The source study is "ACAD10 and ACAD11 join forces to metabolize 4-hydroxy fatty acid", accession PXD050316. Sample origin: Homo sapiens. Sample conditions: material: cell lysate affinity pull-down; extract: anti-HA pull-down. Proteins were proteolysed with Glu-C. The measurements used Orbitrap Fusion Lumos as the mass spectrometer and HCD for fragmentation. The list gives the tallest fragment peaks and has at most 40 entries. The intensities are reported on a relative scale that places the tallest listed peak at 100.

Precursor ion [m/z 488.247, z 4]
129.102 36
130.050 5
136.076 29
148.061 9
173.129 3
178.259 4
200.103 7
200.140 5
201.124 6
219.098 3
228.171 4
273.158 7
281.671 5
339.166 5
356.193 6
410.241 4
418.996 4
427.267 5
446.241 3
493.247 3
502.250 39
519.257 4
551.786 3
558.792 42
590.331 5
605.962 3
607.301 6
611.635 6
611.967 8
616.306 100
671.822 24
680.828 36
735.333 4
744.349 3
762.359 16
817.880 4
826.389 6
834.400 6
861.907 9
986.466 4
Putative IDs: {"VKAQYEDIANRSRAEAE": "confident"}
Monoisotopic mass: 1948.9603 Da
Precursor neutral mass: 1948.959 Da
Order taken from the database: V1-K2, A9-E15
Assignments:
y11 2+ 616.306
y10 2+ 558.792
y9 2+ 502.250
y12 2+ 680.828
imm. Y 136.076
y12-H2O 2+ 671.822
y13 2+ 762.359
y1 148.061
y15 2+ 861.907
internal AQ 200.103
y14 2+ 826.389
y11-H2O 2+ 607.301
b7 834.400
y1-H2O 130.050
internal KA 200.140
b4 427.267
b5 590.331
y14-NH3 2+ 817.880
y9-NH3 986.466
b4-NH3 410.241
b2 228.171
y9-H2O 2+ 493.247
y2 219.098